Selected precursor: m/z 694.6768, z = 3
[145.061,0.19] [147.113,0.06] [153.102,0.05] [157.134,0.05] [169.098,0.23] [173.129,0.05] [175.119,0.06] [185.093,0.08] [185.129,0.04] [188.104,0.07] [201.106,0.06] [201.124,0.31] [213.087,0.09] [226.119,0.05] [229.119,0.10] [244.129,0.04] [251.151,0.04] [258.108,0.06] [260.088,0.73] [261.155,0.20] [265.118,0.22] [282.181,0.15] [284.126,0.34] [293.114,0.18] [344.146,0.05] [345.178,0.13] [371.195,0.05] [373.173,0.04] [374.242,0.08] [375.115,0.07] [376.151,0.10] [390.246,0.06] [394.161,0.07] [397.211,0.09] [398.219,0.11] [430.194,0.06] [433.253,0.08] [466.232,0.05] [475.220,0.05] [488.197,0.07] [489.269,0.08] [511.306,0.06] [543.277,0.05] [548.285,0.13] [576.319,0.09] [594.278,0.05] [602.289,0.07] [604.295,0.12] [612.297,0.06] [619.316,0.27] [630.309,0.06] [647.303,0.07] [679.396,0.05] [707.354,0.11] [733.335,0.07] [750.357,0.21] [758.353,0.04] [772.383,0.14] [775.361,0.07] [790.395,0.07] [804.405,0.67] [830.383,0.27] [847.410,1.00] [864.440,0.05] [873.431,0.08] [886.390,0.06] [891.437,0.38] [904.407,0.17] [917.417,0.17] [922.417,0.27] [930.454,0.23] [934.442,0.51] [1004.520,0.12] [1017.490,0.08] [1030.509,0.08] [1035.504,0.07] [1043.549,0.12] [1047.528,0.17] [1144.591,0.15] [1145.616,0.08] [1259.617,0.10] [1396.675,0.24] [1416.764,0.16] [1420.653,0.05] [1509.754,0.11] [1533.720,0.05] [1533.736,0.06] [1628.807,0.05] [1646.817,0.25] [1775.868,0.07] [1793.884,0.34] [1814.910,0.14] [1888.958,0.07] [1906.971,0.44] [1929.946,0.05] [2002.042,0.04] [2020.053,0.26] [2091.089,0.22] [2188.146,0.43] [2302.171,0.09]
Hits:
#1 YETVTAQELLSPMADK(carb)SR	0.90
Mods: carbamylation on K16
Theoretical neutral mass: 2081.0099 Da
Error: -0.6 ppm
Intensity explained: 32%
Cleavages seen: 12 of 17
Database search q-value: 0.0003
Residues the ladder does not order: Y1-E2, V4-T5, A6-E8, K16-S17
Identified fragments: y7 847.410, y8 934.442, y5 619.316, b8 922.417, y7-NH3 830.383, a2 265.118, y6 750.357, b2 293.114, b8-H2O 904.407, y8-NH3 917.417, y9 1047.528, y4 548.285, b3-H2O 376.151, b9-H2O 1017.490, y9-NH3 1030.509, y3 433.253, y6-NH3 733.335, b9 1035.504, b7-H2O 775.361, y5-NH3 602.289, b6-H2O 647.303, b3 394.161, internal TAQE 430.194, y1 175.119, internal QEL 371.195, b4-H2O 475.220, b5 594.278

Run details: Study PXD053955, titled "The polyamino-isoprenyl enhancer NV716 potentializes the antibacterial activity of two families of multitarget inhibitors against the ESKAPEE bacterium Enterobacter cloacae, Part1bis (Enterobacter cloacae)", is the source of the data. organism=Enterobacter cloacae. Conditions of this sample: strain: ATCC 23355; material: cell lysate; extract: streptavidin enrichment of click-labelled proteins. Cleaved with trypsin. The instrument in this experiment was Q Exactive Plus. The software merged each recognised isotope cluster into one peak at charge 1.